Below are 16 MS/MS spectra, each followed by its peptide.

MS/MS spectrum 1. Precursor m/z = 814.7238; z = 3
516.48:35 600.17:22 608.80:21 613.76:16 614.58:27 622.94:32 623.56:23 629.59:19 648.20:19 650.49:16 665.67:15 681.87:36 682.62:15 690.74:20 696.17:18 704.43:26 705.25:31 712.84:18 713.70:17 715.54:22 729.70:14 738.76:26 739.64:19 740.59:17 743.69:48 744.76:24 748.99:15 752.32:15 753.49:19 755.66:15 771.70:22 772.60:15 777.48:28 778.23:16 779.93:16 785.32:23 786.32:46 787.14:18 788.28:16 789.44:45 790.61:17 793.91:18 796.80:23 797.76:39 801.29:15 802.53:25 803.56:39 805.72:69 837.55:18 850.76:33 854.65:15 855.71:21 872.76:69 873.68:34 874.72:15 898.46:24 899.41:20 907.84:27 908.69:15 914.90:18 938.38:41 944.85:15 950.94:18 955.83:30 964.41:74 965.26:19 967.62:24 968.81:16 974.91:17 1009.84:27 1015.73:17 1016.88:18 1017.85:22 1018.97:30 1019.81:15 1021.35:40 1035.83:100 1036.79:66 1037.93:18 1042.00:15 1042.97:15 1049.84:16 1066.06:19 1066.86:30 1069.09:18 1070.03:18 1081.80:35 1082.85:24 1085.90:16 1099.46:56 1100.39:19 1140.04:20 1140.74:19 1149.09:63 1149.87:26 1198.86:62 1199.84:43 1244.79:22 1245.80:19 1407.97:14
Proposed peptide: WHNAVMDLNYYYENINGVVK
Estimated probability: 0.99
Identified fragments: 516.48 is y5; 600.17 is y10^2; 622.94 is b10^2; 629.59 is y6; 738.76 is y12^2; 743.69 is y7; 744.76 is y7 isotope; 786.32 is b12^2; 837.55 is b7-NH3; 850.76 is b13^2; 854.65 is b7 or y8-H2O; 872.76 is y8; 873.68 is y8 isotope; 907.84 is b14^2; 964.41 is b15^2; 967.62 is b8 or y16^2; 1021.35 is b16^2; 1035.83 is y9; 1036.79 is y9 isotope; 1049.84 is b17^2; 1081.80 is b9; 1082.85 is b9 isotope; 1099.46 is b18^2; 1198.86 is y10; 1199.84 is y10 isotope; 1244.79 is b10; 1245.80 is b10 isotope; 1407.97 is b11

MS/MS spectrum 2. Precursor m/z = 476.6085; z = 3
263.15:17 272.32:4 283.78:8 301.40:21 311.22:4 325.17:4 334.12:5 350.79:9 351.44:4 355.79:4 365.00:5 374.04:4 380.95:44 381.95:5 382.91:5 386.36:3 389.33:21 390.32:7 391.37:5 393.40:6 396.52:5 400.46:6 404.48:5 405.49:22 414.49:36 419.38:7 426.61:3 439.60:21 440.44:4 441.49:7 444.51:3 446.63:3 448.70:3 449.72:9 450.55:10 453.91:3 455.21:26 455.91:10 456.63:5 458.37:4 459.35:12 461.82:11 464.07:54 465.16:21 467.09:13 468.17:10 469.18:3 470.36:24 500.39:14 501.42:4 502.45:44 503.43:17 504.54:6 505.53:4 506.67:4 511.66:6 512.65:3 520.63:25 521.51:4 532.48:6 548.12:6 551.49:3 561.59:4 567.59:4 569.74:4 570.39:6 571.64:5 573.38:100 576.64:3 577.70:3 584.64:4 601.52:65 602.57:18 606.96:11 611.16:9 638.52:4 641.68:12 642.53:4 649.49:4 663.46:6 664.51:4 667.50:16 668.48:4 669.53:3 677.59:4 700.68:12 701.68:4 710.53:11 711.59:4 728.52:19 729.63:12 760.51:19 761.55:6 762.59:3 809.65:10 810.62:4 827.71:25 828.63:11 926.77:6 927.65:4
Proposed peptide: EKLDELVVLNQK
Estimated probability: 0.99
Identified fragments: 301.40 is y5^2; 350.79 is y6^2; 389.33 is y3; 390.32 is y3 isotope; 405.49 is b7-H2O^2; 414.49 is b7^2; 464.07 is b8^2; 502.45 is y4; 503.43 is y4 isotope; 520.63 is b9^2 or y9-H2O^2; 601.52 is y5; 602.57 is y5 isotope; 641.68 is b11^2; 700.68 is y6; 701.68 is y6 isotope; 710.53 is b6-H2O; 711.59 is b6-H2O isotope; 728.52 is b6; 827.71 is b7; 828.63 is b7 isotope

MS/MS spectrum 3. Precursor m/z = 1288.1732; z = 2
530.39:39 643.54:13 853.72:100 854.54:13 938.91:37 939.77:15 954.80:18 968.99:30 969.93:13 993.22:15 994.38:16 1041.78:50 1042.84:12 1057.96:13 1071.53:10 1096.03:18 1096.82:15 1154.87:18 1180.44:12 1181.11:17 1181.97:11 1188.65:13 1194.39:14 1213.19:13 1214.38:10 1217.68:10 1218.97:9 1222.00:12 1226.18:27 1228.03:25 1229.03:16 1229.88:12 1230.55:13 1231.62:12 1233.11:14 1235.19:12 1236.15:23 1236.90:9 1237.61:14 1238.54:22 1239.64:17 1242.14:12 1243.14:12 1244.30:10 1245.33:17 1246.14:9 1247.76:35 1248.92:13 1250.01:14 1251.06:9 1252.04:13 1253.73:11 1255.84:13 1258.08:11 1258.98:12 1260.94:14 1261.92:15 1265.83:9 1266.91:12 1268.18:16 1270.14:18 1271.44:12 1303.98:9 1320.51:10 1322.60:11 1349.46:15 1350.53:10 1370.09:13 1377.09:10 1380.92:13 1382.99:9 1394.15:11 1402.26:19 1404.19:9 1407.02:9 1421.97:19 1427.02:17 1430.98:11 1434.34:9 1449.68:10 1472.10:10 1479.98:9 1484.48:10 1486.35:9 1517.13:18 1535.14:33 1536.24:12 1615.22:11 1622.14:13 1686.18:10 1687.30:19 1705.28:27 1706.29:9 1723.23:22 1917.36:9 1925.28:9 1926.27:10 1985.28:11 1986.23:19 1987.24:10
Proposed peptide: TSPLIFGSSASTGSGAISTPIIPNSGR
Estimated probability: 0.99
Identified fragments: 530.39 is y5; 643.54 is y6; 853.72 is y8; 854.54 is y8 isotope; 954.80 is y9; 1041.78 is y10; 1042.84 is y10 isotope; 1154.87 is y11; 1194.39 is y25^2; 1265.83 is a14 or y13-NH3; 1370.09 is y14; 1421.97 is b16; 1427.02 is y15; 1535.14 is b17; 1536.24 is b17 isotope; 1615.22 is y17; 1622.14 is b18; 1686.18 is y18; 1723.23 is b19

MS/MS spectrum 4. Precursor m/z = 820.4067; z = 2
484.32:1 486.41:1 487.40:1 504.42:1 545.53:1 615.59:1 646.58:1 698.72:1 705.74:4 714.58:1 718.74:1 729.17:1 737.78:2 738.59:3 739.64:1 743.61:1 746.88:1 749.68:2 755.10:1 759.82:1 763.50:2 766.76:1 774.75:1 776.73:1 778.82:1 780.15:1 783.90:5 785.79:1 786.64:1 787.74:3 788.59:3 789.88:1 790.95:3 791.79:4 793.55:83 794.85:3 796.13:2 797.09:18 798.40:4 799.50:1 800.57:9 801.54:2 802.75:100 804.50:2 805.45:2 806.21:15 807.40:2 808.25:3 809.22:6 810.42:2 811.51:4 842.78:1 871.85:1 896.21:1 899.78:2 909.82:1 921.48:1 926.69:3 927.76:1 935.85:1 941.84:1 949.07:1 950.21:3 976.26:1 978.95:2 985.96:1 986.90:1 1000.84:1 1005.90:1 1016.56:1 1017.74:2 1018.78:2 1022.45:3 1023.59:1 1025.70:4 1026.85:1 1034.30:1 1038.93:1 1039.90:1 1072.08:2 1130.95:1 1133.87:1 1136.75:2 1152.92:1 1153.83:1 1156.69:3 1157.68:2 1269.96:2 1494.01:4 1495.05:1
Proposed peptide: DAALLMVQYMDEIK
Estimated probability: 0.90
Identified fragments: 798.40 is y6; 799.50 is y6 isotope; 811.51 is prec-H2O^2; 926.69 is y7; 927.76 is y7 isotope; 1025.70 is y8; 1026.85 is y8 isotope; 1136.75 is b10; 1156.69 is y9; 1157.68 is y9 isotope; 1269.96 is y10; 1494.01 is b13; 1495.05 is b13 isotope

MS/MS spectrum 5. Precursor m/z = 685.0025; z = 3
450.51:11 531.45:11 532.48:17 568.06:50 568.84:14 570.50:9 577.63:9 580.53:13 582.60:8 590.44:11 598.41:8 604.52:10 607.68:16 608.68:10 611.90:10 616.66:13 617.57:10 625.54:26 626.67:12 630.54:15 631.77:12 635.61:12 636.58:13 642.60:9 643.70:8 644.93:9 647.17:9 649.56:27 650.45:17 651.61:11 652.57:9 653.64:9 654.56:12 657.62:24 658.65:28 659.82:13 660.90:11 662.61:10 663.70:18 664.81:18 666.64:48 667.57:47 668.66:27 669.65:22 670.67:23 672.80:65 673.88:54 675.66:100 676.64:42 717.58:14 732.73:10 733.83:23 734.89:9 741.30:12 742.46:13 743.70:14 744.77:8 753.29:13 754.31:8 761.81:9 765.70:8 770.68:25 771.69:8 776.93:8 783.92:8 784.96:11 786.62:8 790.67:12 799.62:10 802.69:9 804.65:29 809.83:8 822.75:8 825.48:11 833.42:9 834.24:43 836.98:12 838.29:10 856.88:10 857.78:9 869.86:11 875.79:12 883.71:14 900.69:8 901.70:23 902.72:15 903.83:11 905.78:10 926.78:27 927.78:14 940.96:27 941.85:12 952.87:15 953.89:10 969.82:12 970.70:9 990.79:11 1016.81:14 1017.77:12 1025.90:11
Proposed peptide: ARNPQTTMYWSSVNLER
Estimated probability: 0.99
Identified fragments: 532.48 is b9^2; 625.54 is b10^2

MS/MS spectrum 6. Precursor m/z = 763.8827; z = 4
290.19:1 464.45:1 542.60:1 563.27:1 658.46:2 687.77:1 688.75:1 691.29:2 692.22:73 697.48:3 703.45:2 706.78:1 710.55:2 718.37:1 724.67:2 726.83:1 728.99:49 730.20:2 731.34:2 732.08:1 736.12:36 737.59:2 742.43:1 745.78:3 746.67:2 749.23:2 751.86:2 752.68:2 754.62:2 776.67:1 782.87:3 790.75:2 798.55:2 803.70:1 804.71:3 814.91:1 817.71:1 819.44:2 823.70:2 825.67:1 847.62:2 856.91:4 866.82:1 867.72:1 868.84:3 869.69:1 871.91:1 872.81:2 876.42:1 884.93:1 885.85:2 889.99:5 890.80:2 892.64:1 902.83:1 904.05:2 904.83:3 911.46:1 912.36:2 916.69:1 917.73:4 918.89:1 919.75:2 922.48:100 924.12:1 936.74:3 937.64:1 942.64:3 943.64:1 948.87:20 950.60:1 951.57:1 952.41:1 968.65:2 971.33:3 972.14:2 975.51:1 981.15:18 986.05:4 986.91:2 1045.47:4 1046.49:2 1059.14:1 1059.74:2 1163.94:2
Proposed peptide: IPSSEVWHFYAGDPLTVLEIHDNGEVK
Estimated probability: 0.90
Identified fragments: 798.55 is y7; 904.05 is y17^2

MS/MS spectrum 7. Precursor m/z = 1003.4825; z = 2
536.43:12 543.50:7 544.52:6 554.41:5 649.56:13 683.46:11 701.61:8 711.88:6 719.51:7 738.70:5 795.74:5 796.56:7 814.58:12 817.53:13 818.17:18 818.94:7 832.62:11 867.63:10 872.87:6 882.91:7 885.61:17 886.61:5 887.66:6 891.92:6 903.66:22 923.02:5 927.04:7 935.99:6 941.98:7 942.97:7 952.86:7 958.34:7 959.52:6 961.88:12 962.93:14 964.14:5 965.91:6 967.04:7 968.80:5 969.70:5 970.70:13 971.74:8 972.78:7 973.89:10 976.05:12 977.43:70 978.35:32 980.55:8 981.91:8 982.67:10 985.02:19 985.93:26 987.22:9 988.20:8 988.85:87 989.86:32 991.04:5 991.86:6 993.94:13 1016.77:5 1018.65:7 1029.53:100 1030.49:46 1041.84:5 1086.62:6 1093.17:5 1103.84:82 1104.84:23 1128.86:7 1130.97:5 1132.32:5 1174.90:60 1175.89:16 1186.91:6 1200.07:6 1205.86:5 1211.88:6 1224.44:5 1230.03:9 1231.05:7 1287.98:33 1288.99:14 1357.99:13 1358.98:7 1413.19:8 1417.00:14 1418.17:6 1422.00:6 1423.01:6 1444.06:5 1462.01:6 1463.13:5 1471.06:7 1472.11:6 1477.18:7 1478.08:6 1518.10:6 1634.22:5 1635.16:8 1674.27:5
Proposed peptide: EEETTELADPEIIDFVR
Estimated probability: 0.99
Identified fragments: 536.43 is y4; 649.56 is y5; 701.61 is b6-H2O; 719.51 is b6; 814.58 is b7-H2O; 832.62 is b7; 885.61 is b8-H2O; 886.61 is b8-H2O isotope; 903.66 is b8; 970.70 is y8-H2O; 988.85 is y8; 989.86 is y8 isotope; 1018.65 is b9; 1103.84 is y9; 1104.84 is y9 isotope; 1174.90 is y10; 1175.89 is y10 isotope; 1287.98 is y11; 1288.99 is y11 isotope; 1357.99 is b12; 1358.98 is b12 isotope; 1417.00 is y12; 1418.17 is y12 isotope; 1471.06 is b13; 1472.11 is b13 isotope; 1518.10 is y13

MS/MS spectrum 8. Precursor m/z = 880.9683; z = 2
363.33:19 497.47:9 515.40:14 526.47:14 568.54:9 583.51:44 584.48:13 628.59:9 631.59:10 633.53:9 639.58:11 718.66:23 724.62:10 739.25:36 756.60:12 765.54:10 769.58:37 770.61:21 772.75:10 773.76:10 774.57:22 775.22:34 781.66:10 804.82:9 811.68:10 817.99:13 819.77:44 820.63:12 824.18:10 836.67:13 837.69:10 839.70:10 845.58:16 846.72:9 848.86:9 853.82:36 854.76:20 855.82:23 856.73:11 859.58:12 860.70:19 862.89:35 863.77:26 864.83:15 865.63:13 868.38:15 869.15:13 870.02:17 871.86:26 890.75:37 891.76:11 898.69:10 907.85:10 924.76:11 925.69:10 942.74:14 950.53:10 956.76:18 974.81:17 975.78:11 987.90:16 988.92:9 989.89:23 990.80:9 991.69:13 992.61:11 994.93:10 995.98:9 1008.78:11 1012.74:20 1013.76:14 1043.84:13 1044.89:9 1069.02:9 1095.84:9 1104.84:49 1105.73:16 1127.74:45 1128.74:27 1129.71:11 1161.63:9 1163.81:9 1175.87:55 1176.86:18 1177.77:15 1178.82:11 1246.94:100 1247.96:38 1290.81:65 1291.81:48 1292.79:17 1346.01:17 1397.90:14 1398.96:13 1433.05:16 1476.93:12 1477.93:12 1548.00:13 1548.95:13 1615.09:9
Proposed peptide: TNLSVAADVATSEELLK
Estimated probability: 0.99
Identified fragments: 497.47 is b5-H2O; 515.40 is b5; 568.54 is b6-H2O; 631.59 is y5; 639.58 is b7-H2O; 718.66 is y6; 772.75 is b8; 773.76 is y15^2; 819.77 is y7; 820.63 is y7 isotope; 890.75 is y8; 891.76 is y8 isotope; 924.76 is b10-H2O; 942.74 is b10; 989.89 is y9; 990.80 is y9 isotope; 1043.84 is b11; 1044.89 is b11 isotope; 1104.84 is y10; 1105.73 is y10 isotope; 1175.87 is y11; 1176.86 is y11 isotope; 1246.94 is y12; 1247.96 is y12 isotope; 1346.01 is y13; 1433.05 is y14; 1615.09 is b16

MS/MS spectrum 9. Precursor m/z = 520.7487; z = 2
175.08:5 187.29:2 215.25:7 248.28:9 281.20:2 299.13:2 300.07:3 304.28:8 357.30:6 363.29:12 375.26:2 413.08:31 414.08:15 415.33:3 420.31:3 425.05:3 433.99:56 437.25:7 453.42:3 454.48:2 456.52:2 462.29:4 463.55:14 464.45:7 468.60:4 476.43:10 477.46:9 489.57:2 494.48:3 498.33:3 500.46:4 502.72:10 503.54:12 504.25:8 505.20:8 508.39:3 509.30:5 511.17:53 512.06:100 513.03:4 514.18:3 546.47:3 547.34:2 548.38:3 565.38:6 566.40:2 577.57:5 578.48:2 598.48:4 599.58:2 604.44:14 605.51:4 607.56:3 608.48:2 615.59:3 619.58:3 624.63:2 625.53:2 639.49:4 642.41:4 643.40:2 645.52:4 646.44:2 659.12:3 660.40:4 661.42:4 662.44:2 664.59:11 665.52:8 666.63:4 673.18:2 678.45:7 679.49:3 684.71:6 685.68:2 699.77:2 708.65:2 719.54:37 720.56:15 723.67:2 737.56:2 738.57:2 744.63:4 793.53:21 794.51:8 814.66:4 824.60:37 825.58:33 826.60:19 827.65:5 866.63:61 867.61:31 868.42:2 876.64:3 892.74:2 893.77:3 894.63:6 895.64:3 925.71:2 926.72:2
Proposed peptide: SSFDQLDTK
Estimated probability: 0.99
Identified fragments: 248.28 is y2; 304.28 is b3-H2O; 363.29 is y3; 433.99 is y7^2; 437.25 is b4; 476.43 is y4; 512.06 is prec-H2O^2; 548.38 is b5-NH3; 565.38 is b5; 566.40 is b5 isotope; 604.44 is y5; 605.51 is y5 isotope; 660.40 is b6-H2O; 661.42 is b6-NH3; 662.44 is b6-NH3 isotope; 678.45 is b6; 679.49 is b6 isotope; 719.54 is y6; 720.56 is y6 isotope; 793.53 is b7; 794.51 is b7 isotope; 866.63 is y7; 867.61 is y7 isotope

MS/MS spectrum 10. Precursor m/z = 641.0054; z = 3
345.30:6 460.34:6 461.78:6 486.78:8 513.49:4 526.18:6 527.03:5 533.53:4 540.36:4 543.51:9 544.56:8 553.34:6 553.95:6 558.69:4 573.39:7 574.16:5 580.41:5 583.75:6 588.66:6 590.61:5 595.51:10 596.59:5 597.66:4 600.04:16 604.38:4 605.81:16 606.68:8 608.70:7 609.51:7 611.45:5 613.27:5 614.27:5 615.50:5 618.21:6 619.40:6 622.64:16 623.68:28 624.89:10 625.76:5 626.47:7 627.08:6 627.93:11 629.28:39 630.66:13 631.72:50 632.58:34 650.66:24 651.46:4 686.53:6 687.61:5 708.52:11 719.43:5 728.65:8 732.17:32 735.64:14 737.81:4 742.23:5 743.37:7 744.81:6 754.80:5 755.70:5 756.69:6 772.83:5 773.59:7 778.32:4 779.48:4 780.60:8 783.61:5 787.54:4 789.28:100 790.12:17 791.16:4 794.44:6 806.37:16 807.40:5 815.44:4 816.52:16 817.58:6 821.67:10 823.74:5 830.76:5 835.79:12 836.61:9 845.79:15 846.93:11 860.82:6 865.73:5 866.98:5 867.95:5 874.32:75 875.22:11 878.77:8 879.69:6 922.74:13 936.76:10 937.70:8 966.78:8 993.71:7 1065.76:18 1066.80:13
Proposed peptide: SSGINYTIIRPGGLSEEK
Estimated probability: 0.99
Identified fragments: 543.51 is y10^2; 600.04 is y11^2; 622.64 is b6; 630.66 is b12^2; 732.17 is y13^2; 789.28 is y14^2; 816.52 is y8; 817.58 is y8 isotope; 845.79 is y15^2; 874.32 is y16^2

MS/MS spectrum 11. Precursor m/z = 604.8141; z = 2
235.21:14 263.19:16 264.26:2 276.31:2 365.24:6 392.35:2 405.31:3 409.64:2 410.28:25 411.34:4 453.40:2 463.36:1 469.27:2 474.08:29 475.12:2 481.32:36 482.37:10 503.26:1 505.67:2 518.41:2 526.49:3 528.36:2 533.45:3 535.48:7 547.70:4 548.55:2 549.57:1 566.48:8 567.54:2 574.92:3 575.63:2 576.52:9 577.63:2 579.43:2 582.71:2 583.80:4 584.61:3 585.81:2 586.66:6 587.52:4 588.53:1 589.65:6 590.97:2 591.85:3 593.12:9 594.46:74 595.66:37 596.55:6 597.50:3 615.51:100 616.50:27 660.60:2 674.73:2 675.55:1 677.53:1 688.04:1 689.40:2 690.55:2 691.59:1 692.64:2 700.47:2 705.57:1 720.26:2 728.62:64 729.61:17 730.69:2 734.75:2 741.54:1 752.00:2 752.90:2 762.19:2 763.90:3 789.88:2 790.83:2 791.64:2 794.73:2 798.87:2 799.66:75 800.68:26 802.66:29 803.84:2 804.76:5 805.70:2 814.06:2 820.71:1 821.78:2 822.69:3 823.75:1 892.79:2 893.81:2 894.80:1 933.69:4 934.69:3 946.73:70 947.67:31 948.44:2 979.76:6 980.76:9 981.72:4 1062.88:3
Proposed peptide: DFFALPLEEK
Estimated probability: 0.99
Identified fragments: 235.21 is a2; 263.19 is b2; 276.31 is y2; 392.35 is b3-H2O; 405.31 is y3; 410.28 is b3; 411.34 is b3 isotope; 453.40 is a4; 474.08 is y8^2; 481.32 is b4; 482.37 is b4 isotope; 566.48 is a5; 576.52 is b5-H2O; 577.63 is b5-H2O isotope; 594.46 is b5; 615.51 is y5; 616.50 is y5 isotope; 728.62 is y6; 729.61 is y6 isotope; 799.66 is y7; 800.68 is y7 isotope; 933.69 is b8; 934.69 is b8 isotope; 946.73 is y8; 947.67 is y8 isotope

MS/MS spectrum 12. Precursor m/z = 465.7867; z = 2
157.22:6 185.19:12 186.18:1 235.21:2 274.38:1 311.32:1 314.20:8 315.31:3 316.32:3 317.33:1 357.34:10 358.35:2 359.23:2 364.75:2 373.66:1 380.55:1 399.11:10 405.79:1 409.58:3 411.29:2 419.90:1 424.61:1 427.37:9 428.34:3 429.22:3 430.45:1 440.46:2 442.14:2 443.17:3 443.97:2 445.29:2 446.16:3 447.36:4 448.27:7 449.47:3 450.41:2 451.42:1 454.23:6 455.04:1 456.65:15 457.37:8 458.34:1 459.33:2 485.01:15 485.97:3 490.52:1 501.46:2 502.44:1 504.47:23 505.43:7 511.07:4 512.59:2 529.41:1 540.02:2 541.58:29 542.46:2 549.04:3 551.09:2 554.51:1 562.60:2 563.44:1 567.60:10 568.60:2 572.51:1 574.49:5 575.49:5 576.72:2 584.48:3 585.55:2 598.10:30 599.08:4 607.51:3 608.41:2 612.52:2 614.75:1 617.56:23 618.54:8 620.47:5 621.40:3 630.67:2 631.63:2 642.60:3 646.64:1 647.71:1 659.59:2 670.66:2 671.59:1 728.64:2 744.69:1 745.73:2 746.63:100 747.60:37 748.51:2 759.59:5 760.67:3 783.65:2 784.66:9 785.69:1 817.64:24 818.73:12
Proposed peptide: IAELFPIK
Estimated probability: 0.99
Identified fragments: 157.22 is a2; 185.19 is b2; 357.34 is y3; 358.35 is y3 isotope; 427.37 is b4; 428.34 is b4 isotope; 504.47 is y4; 505.43 is y4 isotope; 574.49 is b5; 617.56 is y5; 618.54 is y5 isotope; 728.64 is y6-H2O; 746.63 is y6; 747.60 is y6 isotope; 784.66 is b7; 785.69 is b7 isotope; 817.64 is y7; 818.73 is y7 isotope

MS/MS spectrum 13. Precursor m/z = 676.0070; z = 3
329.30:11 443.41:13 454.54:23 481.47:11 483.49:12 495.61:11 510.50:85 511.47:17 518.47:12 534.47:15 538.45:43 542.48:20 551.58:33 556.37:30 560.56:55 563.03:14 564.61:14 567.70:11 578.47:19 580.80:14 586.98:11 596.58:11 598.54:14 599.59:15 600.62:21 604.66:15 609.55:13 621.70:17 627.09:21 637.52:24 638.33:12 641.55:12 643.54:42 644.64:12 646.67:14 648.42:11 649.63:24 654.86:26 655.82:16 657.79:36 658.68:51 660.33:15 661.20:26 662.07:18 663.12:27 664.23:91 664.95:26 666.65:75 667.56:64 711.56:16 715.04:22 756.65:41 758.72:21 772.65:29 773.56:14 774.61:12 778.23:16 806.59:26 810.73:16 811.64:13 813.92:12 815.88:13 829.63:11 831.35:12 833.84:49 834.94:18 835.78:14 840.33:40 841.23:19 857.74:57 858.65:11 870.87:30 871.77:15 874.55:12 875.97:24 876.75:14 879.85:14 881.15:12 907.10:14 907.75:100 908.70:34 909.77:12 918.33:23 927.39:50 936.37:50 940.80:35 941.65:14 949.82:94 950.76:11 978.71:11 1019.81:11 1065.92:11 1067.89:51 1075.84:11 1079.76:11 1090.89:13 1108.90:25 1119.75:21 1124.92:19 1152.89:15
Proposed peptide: KFEGSMGHSGTPVLDITLH
Estimated probability: 0.99
Identified fragments: 481.47 is b9^2; 483.49 is y4; 560.56 is b11^2; 658.68 is b13^2; 711.56 is y6; 715.04 is b14^2; 772.65 is b15^2; 875.97 is y17^2; 907.75 is y8; 908.70 is y8 isotope; 936.37 is b18^2; 949.82 is y18^2

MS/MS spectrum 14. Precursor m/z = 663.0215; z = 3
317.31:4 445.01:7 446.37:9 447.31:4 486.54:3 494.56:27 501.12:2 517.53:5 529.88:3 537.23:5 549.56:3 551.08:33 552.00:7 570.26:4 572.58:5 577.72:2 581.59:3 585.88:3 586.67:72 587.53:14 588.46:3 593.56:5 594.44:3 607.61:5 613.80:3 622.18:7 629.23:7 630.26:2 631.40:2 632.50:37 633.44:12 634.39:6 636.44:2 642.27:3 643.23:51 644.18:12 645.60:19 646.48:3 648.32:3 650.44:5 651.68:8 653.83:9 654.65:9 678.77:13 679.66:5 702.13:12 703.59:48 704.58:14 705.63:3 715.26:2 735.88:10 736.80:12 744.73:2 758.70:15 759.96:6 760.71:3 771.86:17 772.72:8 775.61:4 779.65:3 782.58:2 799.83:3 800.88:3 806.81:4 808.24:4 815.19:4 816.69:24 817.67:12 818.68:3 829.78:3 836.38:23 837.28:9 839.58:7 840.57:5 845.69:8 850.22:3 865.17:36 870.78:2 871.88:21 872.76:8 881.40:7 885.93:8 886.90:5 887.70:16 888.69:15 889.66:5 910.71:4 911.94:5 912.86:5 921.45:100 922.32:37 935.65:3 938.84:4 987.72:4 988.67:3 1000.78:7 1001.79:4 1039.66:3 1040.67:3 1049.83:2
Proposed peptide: M(+15.99)REEAAALVLALADAEAVK
Estimated probability: 0.99
Identified fragments: 446.37 is y4; 447.31 is y4 isotope; 494.56 is b9^2; 517.53 is y5; 586.67 is b11^2; 632.50 is y6; 643.23 is b12^2; 678.77 is b13^2; 703.59 is y7; 771.86 is b15^2; 775.61 is b7; 816.69 is y8; 817.67 is y8 isotope; 836.38 is b16^2; 871.88 is b17^2; 887.70 is y9; 921.45 is b18^2; 987.72 is b9; 988.67 is b9 isotope; 1000.78 is y10; 1001.79 is y10 isotope

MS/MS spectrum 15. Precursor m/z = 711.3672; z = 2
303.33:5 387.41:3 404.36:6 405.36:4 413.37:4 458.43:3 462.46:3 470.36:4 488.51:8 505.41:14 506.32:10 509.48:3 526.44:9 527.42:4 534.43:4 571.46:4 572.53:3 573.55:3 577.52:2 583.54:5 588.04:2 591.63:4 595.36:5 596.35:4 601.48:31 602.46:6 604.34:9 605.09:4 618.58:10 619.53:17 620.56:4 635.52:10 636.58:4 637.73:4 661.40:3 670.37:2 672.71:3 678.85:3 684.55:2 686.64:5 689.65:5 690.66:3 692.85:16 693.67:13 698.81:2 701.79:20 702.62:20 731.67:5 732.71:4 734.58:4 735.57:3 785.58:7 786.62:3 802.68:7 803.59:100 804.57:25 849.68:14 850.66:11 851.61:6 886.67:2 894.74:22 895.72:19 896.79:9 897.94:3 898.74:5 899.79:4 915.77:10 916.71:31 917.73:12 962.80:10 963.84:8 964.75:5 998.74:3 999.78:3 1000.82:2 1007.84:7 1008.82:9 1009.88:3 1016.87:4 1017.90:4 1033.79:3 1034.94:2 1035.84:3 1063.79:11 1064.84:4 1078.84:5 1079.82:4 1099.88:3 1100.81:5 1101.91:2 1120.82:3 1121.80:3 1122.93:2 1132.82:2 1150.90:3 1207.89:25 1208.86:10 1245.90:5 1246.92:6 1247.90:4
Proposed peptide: TIGSFLPEDSSLR
Estimated probability: 0.99
Identified fragments: 462.46 is y4; 488.51 is b5-H2O; 577.52 is y5; 601.48 is b6-H2O; 602.46 is b6-H2O isotope; 619.53 is b6; 620.56 is b6 isotope; 702.62 is prec-H2O^2; 785.58 is y7-H2O; 803.59 is y7; 804.57 is y7 isotope; 898.74 is y8-H2O; 916.71 is y8; 917.73 is y8 isotope; 1063.79 is y9; 1064.84 is y9 isotope; 1132.82 is y10-H2O; 1150.90 is y10; 1207.89 is y11; 1208.86 is y11 isotope

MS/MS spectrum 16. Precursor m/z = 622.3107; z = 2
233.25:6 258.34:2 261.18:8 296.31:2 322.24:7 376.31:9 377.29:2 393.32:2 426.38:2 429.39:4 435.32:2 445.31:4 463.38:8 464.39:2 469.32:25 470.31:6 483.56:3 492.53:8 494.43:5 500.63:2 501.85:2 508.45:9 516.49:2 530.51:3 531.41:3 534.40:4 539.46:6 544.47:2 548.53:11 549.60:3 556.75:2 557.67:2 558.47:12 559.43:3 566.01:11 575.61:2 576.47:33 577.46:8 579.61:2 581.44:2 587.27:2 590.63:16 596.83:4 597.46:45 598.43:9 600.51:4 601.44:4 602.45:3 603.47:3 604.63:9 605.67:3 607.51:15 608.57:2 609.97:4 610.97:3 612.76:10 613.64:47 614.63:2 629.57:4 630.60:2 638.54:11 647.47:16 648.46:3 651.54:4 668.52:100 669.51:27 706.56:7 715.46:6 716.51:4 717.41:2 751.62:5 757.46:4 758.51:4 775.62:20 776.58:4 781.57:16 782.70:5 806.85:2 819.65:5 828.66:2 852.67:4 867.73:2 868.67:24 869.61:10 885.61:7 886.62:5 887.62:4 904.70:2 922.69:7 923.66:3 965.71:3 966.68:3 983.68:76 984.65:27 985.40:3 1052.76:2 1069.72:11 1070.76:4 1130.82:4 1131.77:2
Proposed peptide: IFDSLAQFM(+15.99)R
Estimated probability: 0.99
Identified fragments: 233.25 is a2; 322.24 is y2; 376.31 is b3; 377.29 is b3 isotope; 445.31 is b4-H2O; 463.38 is b4; 464.39 is b4 isotope; 469.32 is y3; 470.31 is y3 isotope; 558.47 is b5-H2O; 559.43 is b5-H2O isotope; 566.01 is y9^2; 576.47 is b5; 577.46 is b5 isotope; 597.46 is y4; 598.43 is y4 isotope; 613.64 is prec-H2O^2; 629.57 is b6-H2O; 630.60 is b6-H2O isotope; 647.47 is b6; 648.46 is b6 isotope; 651.54 is y5-NH3; 668.52 is y5; 669.51 is y5 isotope; 757.46 is b7-H2O; 775.62 is b7; 776.58 is b7 isotope; 781.57 is y6; 782.70 is y6 isotope; 868.67 is y7; 869.61 is y7 isotope; 904.70 is b8-H2O; 922.69 is b8; 923.66 is b8 isotope; 965.71 is y8-H2O; 983.68 is y8; 984.65 is y8 isotope; 1069.72 is b9; 1070.76 is b9 isotope

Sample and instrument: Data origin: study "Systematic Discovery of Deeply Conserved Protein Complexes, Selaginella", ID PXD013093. In terms of species, the sample is from Selaginella moellendorffii. Peptides were produced with trypsin as the protease. MS used: Orbitrap Fusion Lumos. Fragment m/z values are accurate only to about 0.5.